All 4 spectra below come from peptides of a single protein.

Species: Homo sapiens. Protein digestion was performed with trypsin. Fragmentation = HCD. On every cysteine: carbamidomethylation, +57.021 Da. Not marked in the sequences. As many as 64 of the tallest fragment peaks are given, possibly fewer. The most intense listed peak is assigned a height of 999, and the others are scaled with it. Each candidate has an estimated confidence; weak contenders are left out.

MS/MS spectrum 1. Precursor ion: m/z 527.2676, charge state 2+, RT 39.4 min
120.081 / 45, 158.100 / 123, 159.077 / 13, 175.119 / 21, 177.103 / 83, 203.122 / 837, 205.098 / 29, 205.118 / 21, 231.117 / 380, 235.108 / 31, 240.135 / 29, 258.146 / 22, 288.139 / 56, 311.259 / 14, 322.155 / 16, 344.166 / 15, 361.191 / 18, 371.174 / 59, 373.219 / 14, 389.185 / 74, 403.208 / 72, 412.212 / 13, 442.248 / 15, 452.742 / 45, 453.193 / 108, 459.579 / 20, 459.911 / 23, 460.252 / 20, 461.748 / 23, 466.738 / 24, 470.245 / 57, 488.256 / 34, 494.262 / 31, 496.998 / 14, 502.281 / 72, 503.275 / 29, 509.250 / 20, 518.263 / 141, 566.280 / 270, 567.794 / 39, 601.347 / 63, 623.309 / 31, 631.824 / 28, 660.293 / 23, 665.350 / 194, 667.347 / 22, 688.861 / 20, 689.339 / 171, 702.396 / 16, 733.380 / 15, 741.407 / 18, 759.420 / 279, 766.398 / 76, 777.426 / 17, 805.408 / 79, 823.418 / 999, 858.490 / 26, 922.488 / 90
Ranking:
1. MVGTVIMM(+15.99)R [high]
2. MVGTVIM(+15.99)MR [very low]
Labelled peaks (best match):
mz,ion
823.418,y7
203.122,a2
231.117,b2
759.420,y7-64
566.280,y4
665.350,y5
518.263,p-18^2
453.193,y3
922.488,y8
805.408,y7-18
766.398,y6
389.185,b4
502.281,y4-64
403.208,y7-18^2
601.347,y5-64
371.174,b4-18
470.245,b5-18
288.139,b3
452.742,y8-18^2
488.256,b5
240.135,int. VGT-18
858.490,y8-64
461.748,y8^2
258.146,int. VGT
175.119,y1
361.191,a4
702.396,y6-64
322.155,y2
159.077,int. GT
412.212,y7^2

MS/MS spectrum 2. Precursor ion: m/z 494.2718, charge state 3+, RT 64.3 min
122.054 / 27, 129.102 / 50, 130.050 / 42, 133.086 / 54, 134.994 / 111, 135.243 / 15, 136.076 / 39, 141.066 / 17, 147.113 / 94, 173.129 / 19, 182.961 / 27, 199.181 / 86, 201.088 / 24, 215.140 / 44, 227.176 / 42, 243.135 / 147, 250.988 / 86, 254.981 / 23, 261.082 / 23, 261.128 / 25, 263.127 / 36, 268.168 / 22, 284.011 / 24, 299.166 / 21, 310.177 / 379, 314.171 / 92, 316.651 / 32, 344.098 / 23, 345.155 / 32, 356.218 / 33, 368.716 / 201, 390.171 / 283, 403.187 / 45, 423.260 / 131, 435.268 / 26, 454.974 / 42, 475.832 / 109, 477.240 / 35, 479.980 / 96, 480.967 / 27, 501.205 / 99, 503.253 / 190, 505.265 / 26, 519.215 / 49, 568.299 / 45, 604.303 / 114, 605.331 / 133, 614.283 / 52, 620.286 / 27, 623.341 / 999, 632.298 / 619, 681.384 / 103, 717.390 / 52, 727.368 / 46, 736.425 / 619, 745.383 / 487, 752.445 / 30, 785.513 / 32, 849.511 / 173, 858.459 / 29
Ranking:
1. LEM(+15.99)LEIIEAIYK [very high]
Labelled peaks:
mz,ion
623.341,y5
632.298,b5
736.425,y6
745.383,b6
310.177,y2
390.171,b3
368.716,y6^2
503.253,b4
849.511,y7
243.135,b2
605.331,y5-18
423.260,y3
604.303,a5
681.384,b6-64
147.113,y1
314.171,int. IEA
199.181,int. II-28
614.283,b5-18
717.390,a6
129.102,y1-18
519.215,int. EM(+15.99)LE
727.368,b6-18
568.299,b5-64
215.140,a2
227.176,int. II
136.076,immonium Y
356.218,int. LEI
858.459,b7
261.128,int. M(+15.99)L
201.088,int. EA

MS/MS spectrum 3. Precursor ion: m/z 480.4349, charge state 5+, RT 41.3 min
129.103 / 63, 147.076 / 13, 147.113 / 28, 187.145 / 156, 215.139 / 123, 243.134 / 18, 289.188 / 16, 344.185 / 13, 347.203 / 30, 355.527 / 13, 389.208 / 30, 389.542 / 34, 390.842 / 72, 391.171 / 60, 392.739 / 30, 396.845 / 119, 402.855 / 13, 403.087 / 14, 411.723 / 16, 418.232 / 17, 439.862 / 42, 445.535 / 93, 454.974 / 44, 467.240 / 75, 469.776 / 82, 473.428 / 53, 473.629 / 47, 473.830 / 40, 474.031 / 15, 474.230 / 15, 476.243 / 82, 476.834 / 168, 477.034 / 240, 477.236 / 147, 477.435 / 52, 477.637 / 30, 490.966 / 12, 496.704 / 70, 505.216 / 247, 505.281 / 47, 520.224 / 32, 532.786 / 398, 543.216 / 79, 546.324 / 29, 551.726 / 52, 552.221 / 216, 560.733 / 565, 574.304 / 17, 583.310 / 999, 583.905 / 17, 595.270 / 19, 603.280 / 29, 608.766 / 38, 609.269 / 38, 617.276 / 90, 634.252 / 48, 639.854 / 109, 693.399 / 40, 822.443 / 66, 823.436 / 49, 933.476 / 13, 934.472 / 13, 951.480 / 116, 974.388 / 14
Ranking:
1. KM(+15.99)DQDKDDQITLEEFKEAAK [very high]
Labelled peaks:
mz,ion
583.310,y10^2
560.733,b9^2
532.786,y9^2
477.034,p-17^5
552.221,b9-17^2
476.834,p-18^5
187.145,int. IT-28
477.236,p-17^5 iso1
215.139,int. IT
951.480,y8
639.854,y11^2
445.535,b11^3
617.276,b10^2
476.243,y8^2
467.240,y8-18^2
496.704,b8^2
822.443,y7
129.103,y1-18
477.435,p-17^5 iso2
551.726,b9-18^2
634.252,b5
693.399,y6
609.269,b10-17^2 iso1
608.766,b10-17^2
389.542,y10^3 iso1
347.203,y6^2
477.637,p-17^5 iso3
389.208,y10^3
546.324,y5
147.113,y1
243.134,int. LE
574.304,y10-18^2
418.232,y4
411.723,y7^2
289.188,y3
974.388,b8-18
934.472,y8-18 iso1
344.185,int. TLE
355.527,y9^3
933.476,y8-18

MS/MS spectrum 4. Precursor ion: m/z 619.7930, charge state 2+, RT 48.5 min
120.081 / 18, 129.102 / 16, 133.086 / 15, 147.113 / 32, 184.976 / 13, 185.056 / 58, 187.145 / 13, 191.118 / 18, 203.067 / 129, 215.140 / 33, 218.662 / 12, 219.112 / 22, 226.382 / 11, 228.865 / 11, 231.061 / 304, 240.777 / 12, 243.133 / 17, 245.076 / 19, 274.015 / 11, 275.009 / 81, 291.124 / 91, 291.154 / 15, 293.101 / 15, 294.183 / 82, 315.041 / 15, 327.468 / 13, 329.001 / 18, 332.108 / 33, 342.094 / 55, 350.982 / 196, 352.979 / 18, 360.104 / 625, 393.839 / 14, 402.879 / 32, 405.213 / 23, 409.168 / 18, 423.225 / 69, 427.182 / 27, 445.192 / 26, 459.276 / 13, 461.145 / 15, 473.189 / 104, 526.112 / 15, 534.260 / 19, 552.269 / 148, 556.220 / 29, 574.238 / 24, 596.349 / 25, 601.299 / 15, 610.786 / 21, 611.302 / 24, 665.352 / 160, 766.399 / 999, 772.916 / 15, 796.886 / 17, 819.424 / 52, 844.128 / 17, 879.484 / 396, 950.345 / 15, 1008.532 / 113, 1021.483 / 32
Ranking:
1. DDQ(+0.98)ITLEEFK [very high]
Labelled peaks:
mz,ion
766.399,y6
360.104,b3
879.484,y7
231.061,b2
665.352,y5
552.269,y4
203.067,a2
1008.532,y8
473.189,b4
294.183,y2
423.225,y3
342.094,b3-18
215.140,int. IT
332.108,a3
147.113,y1
556.220,b5-18
445.192,a4
574.238,b5
405.213,y3-18
610.786,p-18^2
534.260,y4-18
245.076,int. DQ(+0.98)
120.081,immonium F
243.133,int. Q(+0.98)I
129.102,y1-18
187.145,int. IT-28

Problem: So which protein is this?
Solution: Hippocalcin-like protein 4 (HPCAL4, Q9UM19).

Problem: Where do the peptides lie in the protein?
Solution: LEMLEIIEAIYK (119-130), MVGTVIMMR (131-139), KMDQDKDDQITLEEFKEAAK (157-176), DDQITLEEFK (163-172).

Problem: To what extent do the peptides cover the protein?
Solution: 41 of 191 amino acid residues (21%).